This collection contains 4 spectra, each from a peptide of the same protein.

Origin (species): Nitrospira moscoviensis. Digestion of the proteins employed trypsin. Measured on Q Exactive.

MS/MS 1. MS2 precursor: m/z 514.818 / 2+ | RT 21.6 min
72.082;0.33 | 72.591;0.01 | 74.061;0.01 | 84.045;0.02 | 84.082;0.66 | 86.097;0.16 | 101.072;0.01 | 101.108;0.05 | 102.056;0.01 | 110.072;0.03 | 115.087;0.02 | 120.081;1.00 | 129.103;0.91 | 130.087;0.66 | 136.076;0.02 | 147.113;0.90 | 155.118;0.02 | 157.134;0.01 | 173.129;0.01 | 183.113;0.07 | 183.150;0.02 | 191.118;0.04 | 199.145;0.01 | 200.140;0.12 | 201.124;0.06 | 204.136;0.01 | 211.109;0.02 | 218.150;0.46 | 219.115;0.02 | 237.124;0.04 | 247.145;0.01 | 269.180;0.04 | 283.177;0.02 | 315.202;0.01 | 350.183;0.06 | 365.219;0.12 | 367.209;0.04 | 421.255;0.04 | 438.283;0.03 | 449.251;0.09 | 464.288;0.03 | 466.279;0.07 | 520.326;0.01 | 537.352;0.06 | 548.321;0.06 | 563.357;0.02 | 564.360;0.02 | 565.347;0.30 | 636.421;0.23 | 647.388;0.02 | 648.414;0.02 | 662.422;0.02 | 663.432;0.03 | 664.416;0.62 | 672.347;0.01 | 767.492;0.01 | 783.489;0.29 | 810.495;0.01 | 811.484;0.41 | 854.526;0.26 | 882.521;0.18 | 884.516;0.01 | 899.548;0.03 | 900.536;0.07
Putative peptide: (pyro)-QVRVVVFAK
How sure: 99%
What each peak is:
72.082;0.33 <imm. V> | 72.591;0.01 <unassigned> | 74.061;0.01 <unassigned> | 84.045;0.02 <a1> | 84.082;0.66 <imm. K-NH3> | 86.097;0.16 <unassigned> | 101.072;0.01 <imm. Q> | 101.108;0.05 <imm. K> | 102.056;0.01 <unassigned> | 110.072;0.03 <unassigned> | 115.087;0.02 <unassigned> | 120.081;1.00 <imm. F> | 129.103;0.91 <y1-H2O> | 130.087;0.66 <y1-NH3> | 136.076;0.02 <unassigned> | 147.113;0.90 <y1> | 155.118;0.02 <unassigned> | 157.134;0.01 <unassigned> | 173.129;0.01 <unassigned> | 183.113;0.07 <a2> | 183.150;0.02 <unassigned> | 191.118;0.04 <int. FA-CO> | 199.145;0.01 <int. VV> | 200.140;0.12 <y2-H2O> | 201.124;0.06 <y2-NH3> | 204.136;0.01 <unassigned> | 211.109;0.02 <b2> | 218.150;0.46 <y2> | 219.115;0.02 <int. FA> | 237.124;0.04 <unassigned> | 247.145;0.01 <int. VF> | 269.180;0.04 <unassigned> | 283.177;0.02 <b5 2+> | 315.202;0.01 <unassigned> | 350.183;0.06 <b3-NH3> | 365.219;0.12 <y3> | 367.209;0.04 <b3> | 421.255;0.04 <unassigned> | 438.283;0.03 <a4> | 449.251;0.09 <b4-NH3> | 464.288;0.03 <y4> | 466.279;0.07 <b4> | 520.326;0.01 <unassigned> | 537.352;0.06 <a5> | 548.321;0.06 <b5-NH3> | 563.357;0.02 <y5> | 564.360;0.02 <unassigned> | 565.347;0.30 <b5> | 636.421;0.23 <a6> | 647.388;0.02 <b6-NH3> | 648.414;0.02 <unassigned> | 662.422;0.02 <y6> | 663.432;0.03 <unassigned> | 664.416;0.62 <b6> | 672.347;0.01 <unassigned> | 767.492;0.01 <unassigned> | 783.489;0.29 <a7> | 810.495;0.01 <unassigned> | 811.484;0.41 <b7> | 854.526;0.26 <a8> | 882.521;0.18 <b8> | 884.516;0.01 <unassigned> | 899.548;0.03 <unassigned> | 900.536;0.07 <unassigned>

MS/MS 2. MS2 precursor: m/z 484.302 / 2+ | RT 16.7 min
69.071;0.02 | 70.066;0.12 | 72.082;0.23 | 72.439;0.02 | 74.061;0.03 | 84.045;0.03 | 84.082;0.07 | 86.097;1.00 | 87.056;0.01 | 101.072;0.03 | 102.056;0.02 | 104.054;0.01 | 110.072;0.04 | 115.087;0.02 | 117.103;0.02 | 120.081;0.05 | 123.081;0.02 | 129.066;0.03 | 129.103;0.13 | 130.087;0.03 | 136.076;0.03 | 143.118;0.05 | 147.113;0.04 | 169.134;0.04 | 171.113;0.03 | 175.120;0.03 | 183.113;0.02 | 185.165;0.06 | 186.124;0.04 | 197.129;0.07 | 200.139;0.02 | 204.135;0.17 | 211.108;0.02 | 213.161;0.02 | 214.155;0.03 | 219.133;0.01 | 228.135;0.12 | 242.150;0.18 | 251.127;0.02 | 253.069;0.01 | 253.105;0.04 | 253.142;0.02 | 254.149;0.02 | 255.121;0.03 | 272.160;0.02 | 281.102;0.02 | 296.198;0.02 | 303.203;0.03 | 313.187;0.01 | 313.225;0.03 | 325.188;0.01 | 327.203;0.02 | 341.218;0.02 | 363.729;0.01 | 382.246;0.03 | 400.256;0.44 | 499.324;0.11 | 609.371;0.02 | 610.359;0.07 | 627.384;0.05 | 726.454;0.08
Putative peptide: AGIVQVPVGK
How sure: 99%
What each peak is:
69.071;0.02 <unassigned> | 70.066;0.12 <imm. P> | 72.082;0.23 <imm. V> | 72.439;0.02 <unassigned> | 74.061;0.03 <unassigned> | 84.045;0.03 <imm. Q-NH3> | 84.082;0.07 <imm. K-NH3> | 86.097;1.00 <imm. L/I> | 87.056;0.01 <unassigned> | 101.072;0.03 <a2> | 102.056;0.02 <unassigned> | 104.054;0.01 <unassigned> | 110.072;0.04 <unassigned> | 115.087;0.02 <unassigned> | 117.103;0.02 <unassigned> | 120.081;0.05 <unassigned> | 123.081;0.02 <unassigned> | 129.066;0.03 <b2> | 129.103;0.13 <y1-H2O> | 130.087;0.03 <y1-NH3> | 136.076;0.03 <unassigned> | 143.118;0.05 <int. GI-CO> | 147.113;0.04 <y1> | 169.134;0.04 <int. VP-CO> | 171.113;0.03 <int. GI> | 175.120;0.03 <unassigned> | 183.113;0.02 <unassigned> | 185.165;0.06 <int. IV-CO> | 186.124;0.04 <y2-H2O> | 197.129;0.07 <int. VP> | 200.139;0.02 <int. VQ-CO> | 204.135;0.17 <y2> | 211.108;0.02 <unassigned> | 213.161;0.02 <int. IV> | 214.155;0.03 <a3> | 219.133;0.01 <unassigned> | 228.135;0.12 <int. VQ> | 242.150;0.18 <b3> | 251.127;0.02 <unassigned> | 253.069;0.01 <unassigned> | 253.105;0.04 <unassigned> | 253.142;0.02 <unassigned> | 254.149;0.02 <int. PVG> | 255.121;0.03 <unassigned> | 272.160;0.02 <unassigned> | 281.102;0.02 <unassigned> | 296.198;0.02 <int. VPV> | 303.203;0.03 <y3> | 313.187;0.01 <unassigned> | 313.225;0.03 <a4> | 325.188;0.01 <int. QVP> | 327.203;0.02 <int. VQV> | 341.218;0.02 <b4> | 363.729;0.01 <y7 2+> | 382.246;0.03 <y4-H2O> | 400.256;0.44 <y4> | 499.324;0.11 <y5> | 609.371;0.02 <unassigned> | 610.359;0.07 <y6-NH3> | 627.384;0.05 <y6> | 726.454;0.08 <y7>

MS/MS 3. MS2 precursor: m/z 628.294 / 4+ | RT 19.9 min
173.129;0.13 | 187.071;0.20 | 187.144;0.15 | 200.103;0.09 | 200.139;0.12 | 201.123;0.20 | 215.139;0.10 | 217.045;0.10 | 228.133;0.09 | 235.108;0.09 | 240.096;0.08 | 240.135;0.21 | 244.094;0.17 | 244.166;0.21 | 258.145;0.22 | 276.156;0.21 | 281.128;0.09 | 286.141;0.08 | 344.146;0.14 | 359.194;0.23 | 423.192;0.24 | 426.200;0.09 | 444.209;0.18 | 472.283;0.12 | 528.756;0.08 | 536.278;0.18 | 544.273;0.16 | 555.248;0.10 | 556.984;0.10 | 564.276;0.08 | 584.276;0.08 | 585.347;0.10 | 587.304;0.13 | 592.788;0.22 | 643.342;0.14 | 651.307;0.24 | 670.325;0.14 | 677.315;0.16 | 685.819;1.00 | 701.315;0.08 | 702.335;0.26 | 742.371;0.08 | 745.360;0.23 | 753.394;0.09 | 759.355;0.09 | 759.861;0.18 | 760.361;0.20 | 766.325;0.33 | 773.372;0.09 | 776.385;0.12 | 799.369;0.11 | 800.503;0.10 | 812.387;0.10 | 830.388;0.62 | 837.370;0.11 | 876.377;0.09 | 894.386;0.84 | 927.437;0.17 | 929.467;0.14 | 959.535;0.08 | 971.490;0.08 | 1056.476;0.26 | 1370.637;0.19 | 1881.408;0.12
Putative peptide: GEKEQEARQAGADFVGADDLM(ox)EK
How sure: 99%
What each peak is:
173.129;0.13 <unassigned> | 187.071;0.20 <b2> | 187.144;0.15 <unassigned> | 200.103;0.09 <int. QA> | 200.139;0.12 <unassigned> | 201.123;0.20 <unassigned> | 215.139;0.10 <unassigned> | 217.045;0.10 <unassigned> | 228.133;0.09 <int. VGA> | 235.108;0.09 <unassigned> | 240.096;0.08 <unassigned> | 240.135;0.21 <unassigned> | 244.094;0.17 <int. GAD> | 244.166;0.21 <unassigned> | 258.145;0.22 <y2-H2O> | 276.156;0.21 <y2> | 281.128;0.09 <unassigned> | 286.141;0.08 <unassigned> | 344.146;0.14 <int. DDL> | 359.194;0.23 <y3-CH4SO> | 423.192;0.24 <y3> | 426.200;0.09 <b4-H2O> | 444.209;0.18 <b4> | 472.283;0.12 <unassigned> | 528.756;0.08 <b9 2+> | 536.278;0.18 <y4> | 544.273;0.16 <unassigned> | 555.248;0.10 <b5-NH3> | 556.984;0.10 <unassigned> | 564.276;0.08 <b10 2+> | 584.276;0.08 <b11-NH3 2+> | 585.347;0.10 <unassigned> | 587.304;0.13 <y5-CH4SO> | 592.788;0.22 <b11 2+> | 643.342;0.14 <unassigned> | 651.307;0.24 <y5> | 670.325;0.14 <unassigned> | 677.315;0.16 <b13-NH3 2+> | 685.819;1.00 <b13 2+> | 701.315;0.08 <b6> | 702.335;0.26 <y6-CH4SO> | 742.371;0.08 <unassigned> | 745.360;0.23 <unassigned> | 753.394;0.09 <unassigned> | 759.355;0.09 <b14 2+> | 759.861;0.18 <unassigned> | 760.361;0.20 <unassigned> | 766.325;0.33 <y6> | 773.372;0.09 <y7-CH4SO> | 776.385;0.12 <unassigned> | 799.369;0.11 <unassigned> | 800.503;0.10 <unassigned> | 812.387;0.10 <unassigned> | 830.388;0.62 <y8-CH4SO> | 837.370;0.11 <y7> | 876.377;0.09 <y8-H2O> | 894.386;0.84 <y8> | 927.437;0.17 <unassigned> | 929.467;0.14 <unassigned> | 959.535;0.08 <unassigned> | 971.490;0.08 <unassigned> | 1056.476;0.26 <unassigned> | 1370.637;0.19 <b13> | 1881.408;0.12 <unassigned>

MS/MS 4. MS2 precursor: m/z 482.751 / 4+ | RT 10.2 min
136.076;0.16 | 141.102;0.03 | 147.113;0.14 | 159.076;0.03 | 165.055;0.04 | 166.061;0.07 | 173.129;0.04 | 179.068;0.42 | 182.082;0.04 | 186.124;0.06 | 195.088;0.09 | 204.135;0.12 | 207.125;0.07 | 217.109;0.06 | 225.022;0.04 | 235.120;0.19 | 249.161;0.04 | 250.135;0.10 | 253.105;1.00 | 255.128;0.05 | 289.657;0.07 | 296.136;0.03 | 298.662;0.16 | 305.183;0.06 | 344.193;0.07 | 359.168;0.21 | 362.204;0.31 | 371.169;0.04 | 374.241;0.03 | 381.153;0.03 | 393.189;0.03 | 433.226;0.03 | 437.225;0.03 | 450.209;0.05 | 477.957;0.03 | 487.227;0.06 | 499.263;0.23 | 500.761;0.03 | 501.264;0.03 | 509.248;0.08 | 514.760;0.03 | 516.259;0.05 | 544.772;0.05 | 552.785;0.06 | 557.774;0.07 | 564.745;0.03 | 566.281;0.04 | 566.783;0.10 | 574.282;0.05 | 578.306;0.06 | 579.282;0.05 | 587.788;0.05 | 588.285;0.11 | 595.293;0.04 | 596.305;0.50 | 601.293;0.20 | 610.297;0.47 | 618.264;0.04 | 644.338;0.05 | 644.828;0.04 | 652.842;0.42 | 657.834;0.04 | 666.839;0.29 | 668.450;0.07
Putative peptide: RSDQMVRGTTSLPHGTGK
How sure: 99%
What each peak is:
136.076;0.16 <unassigned> | 141.102;0.03 <unassigned> | 147.113;0.14 <y1> | 159.076;0.03 <int. GT> | 165.055;0.04 <unassigned> | 166.061;0.07 <unassigned> | 173.129;0.04 <unassigned> | 179.068;0.42 <unassigned> | 182.082;0.04 <unassigned> | 186.124;0.06 <y2-H2O> | 195.088;0.09 <int. HG> | 204.135;0.12 <y2> | 207.125;0.07 <int. PH-CO> | 217.109;0.06 <unassigned> | 225.022;0.04 <unassigned> | 235.120;0.19 <int. PH> | 249.161;0.04 <unassigned> | 250.135;0.10 <y5 2+> | 253.105;1.00 <unassigned> | 255.128;0.05 <unassigned> | 289.657;0.07 <y6-H2O 2+> | 296.136;0.03 <int. HGT> | 298.662;0.16 <y6 2+> | 305.183;0.06 <y3> | 344.193;0.07 <y4-H2O> | 359.168;0.21 <b3> | 362.204;0.31 <y4> | 371.169;0.04 <unassigned> | 374.241;0.03 <unassigned> | 381.153;0.03 <unassigned> | 393.189;0.03 <int. PHGT> | 433.226;0.03 <unassigned> | 437.225;0.03 <b7 2+> | 450.209;0.05 <int. PHGTG> | 477.957;0.03 <unassigned> | 487.227;0.06 <b4> | 499.263;0.23 <y5> | 500.761;0.03 <unassigned> | 501.264;0.03 <unassigned> | 509.248;0.08 <unassigned> | 514.760;0.03 <unassigned> | 516.259;0.05 <b9 2+> | 544.772;0.05 <unassigned> | 552.785;0.06 <unassigned> | 557.774;0.07 <b10-H2O 2+> | 564.745;0.03 <unassigned> | 566.281;0.04 <unassigned> | 566.783;0.10 <b10 2+> | 574.282;0.05 <unassigned> | 578.306;0.06 <y6-H2O> | 579.282;0.05 <unassigned> | 587.788;0.05 <unassigned> | 588.285;0.11 <unassigned> | 595.293;0.04 <unassigned> | 596.305;0.50 <unassigned> | 601.293;0.20 <b11-H2O 2+> | 610.297;0.47 <b11 2+> | 618.264;0.04 <b5> | 644.338;0.05 <unassigned> | 644.828;0.04 <unassigned> | 652.842;0.42 <unassigned> | 657.834;0.04 <b12-H2O 2+> | 666.839;0.29 <b12 2+> | 668.450;0.07 <unassigned>

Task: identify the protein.
Large ribosomal subunit protein uL1 (rplA, A0A0K2G9K8).

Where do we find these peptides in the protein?
RSDQMVRGTTSLPHGTGK (50-67), QVRVVVFAK (68-76), GEKEQEARQAGADFVGADDLMEK (77-99), AGIVQVPVGK (164-173).

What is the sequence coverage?
26% (60 of 230 residues).